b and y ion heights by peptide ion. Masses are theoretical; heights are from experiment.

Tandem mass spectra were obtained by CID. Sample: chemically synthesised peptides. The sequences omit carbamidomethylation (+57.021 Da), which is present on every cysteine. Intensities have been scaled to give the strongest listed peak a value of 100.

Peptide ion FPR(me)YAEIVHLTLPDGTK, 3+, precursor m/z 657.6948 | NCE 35
305.182 26 y(3)+
315.676 2 y(6)++
389.698 2 b(6)++
420.209 2 y(4)+
446.240 2 b(7)++
491.272 31 y(9)++
495.774 4 b(8)++
517.262 20 y(5)+
540.806 5 y(10)++
564.303 100 b(9)++
578.309 2 b(4)+
597.348 10 y(11)++
620.846 36 b(10)++
630.346 19 y(6)+
649.346 21 b(5)+
671.369 20 b(11)++
697.388 1 y(13)++
727.911 19 b(12)++
731.393 63 y(7)+
776.438 3 b(13)++
778.388 22 b(6)+
833.951 55 b(14)++
844.477 51 y(8)+
862.462 7 b(15)++
863.978 4 y(15)++
891.472 19 b(7)+
912.986 4 b(16)++
981.536 17 y(9)+
990.541 58 b(8)+
1080.605 2 y(10)+
1127.600 3 b(9)+

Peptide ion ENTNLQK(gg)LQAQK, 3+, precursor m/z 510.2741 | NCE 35
147.113 6 y(1)+
237.637 1 y(4)++
244.093 2 b(2)+
275.171 8 y(2)+
294.179 6 y(5)++
346.208 34 y(3)+
415.248 100 y(6)++
459.183 2 b(4)+
471.736 4 b(7)++
474.267 59 y(4)+
479.277 46 y(7)++
528.278 7 b(8)++
535.819 38 y(8)++
572.267 2 b(5)+
587.351 41 y(5)+
592.841 24 y(9)++
627.826 6 b(10)++
643.365 35 y(10)++
691.855 6 b(11)++
700.326 5 b(6)+

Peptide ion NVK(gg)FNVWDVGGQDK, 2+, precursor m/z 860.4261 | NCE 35
262.140 5 y(2)+
359.672 2 y(7)++
390.198 9 y(3)+
447.220 7 y(4)+
452.712 2 y(8)++
456.257 33 b(3)+
501.761 2 b(7)++
504.241 37 y(5)+
603.325 66 b(4)+
608.809 1 b(9)++
637.320 1 b(10)++
717.368 10 b(5)+
718.337 33 y(7)+
729.860 3 b(12)++
753.870 100 y(12)++
787.373 5 b(13)++
803.405 30 y(13)++
816.436 38 b(6)+
904.416 65 y(8)+
1002.516 21 b(7)+
1003.484 26 y(9)+
1117.542 45 b(8)+
1216.611 17 b(9)+
1264.596 48 y(11)+
1273.632 4 b(10)+
1330.654 5 b(11)+
1458.712 4 b(12)+
1506.734 5 y(12)+
1573.739 3 b(13)+

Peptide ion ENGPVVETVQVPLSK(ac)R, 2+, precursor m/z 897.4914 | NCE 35
345.224 1 y(2)+
432.257 4 y(3)+
497.235 1 b(5)+
545.341 2 y(4)+
596.304 3 b(6)+
642.393 100 y(5)+
725.346 2 b(7)+
741.462 19 y(6)+
747.438 5 y(13)++
775.949 10 y(14)++
810.436 1 b(15)++
826.394 2 b(8)+
832.970 1 y(15)++
869.520 35 y(7)+
925.463 4 b(9)+
968.589 9 y(8)+
1053.521 6 b(10)+
1069.636 16 y(9)+
1152.589 30 b(11)+
1198.679 27 y(10)+
1249.642 2 b(12)+
1297.747 10 y(11)+
1362.726 2 b(13)+
1619.864 2 b(15)+